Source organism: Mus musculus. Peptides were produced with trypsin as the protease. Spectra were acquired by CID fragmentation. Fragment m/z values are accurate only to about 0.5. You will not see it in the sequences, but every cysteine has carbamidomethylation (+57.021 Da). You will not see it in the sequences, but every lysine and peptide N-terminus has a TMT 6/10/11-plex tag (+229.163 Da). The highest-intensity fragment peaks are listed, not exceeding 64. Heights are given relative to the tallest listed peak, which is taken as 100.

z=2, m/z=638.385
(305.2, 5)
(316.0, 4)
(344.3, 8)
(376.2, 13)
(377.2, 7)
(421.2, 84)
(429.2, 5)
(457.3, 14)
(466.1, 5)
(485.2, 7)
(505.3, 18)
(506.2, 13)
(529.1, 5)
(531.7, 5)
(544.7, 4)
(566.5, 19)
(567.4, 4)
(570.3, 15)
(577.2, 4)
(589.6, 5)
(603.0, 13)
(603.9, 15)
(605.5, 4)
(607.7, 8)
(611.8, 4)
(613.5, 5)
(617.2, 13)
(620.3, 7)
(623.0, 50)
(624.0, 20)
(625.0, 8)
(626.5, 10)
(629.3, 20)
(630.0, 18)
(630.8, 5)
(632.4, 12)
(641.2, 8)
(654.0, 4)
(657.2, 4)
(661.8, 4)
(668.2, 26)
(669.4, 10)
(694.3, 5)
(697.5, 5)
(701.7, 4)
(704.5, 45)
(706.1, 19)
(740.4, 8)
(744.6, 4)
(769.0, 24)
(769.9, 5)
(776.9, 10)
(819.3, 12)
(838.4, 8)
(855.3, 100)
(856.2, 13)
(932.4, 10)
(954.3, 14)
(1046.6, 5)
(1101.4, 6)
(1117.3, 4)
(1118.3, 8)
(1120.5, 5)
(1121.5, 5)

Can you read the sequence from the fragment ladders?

For precursor m/z 638.385 and charge 2+: neutral mass 1274.755 Da.

y fragments, read from the C-terminus, starting with one water and one proton (19.018):
y 421.2: +402.2 = a stretch of undetermined residues
y 706.1: +284.9 = possibly E + R, or V + W
y 819.3: +113.2 = L/I
y 932.4: +113.1 = L/I
The gap from the last y ion to the whole peptide (MH+) is 343.4, which corresponds to N with the terminal +229.16

b ladder, starting at 1.007 for a proton, read from the N-terminus:
b2 457.3: +456.3 = possibly A + R, or L/I + N, or Q + V, after taking off the terminal +229.16
b3 570.3: +113.0 = L/I
b4 641.2: +70.9 = A
b5 740.4: +99.2 = V
b6 855.3: +114.9 = D
b7 954.3: +99.0 = V
b8 1101.4: +147.1 = F
How far from the last b ion to MH+ minus water? 156.4 = R

Peptide matched to the spectrum: NLLAVDVFR, computed mass 1274.755 Da. The masses do not tell L from I, so that choice is not read from the ladders.

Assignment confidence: 99%
Matched peaks: 421.2 (y3), 706.1 (y6), 819.3 (y7), 932.4 (y8), 457.3 (b2), 570.3 (b3), 641.2 (b4), 740.4 (b5), 855.3 (b6), 954.3 (b7), 1101.4 (b8), 617.2 (y5-H2O), 838.4 (b6-NH3), 316.0 (a1), 429.2 (a2), 629.3 (p-H2O^2+), 856.2 (b6 isotope)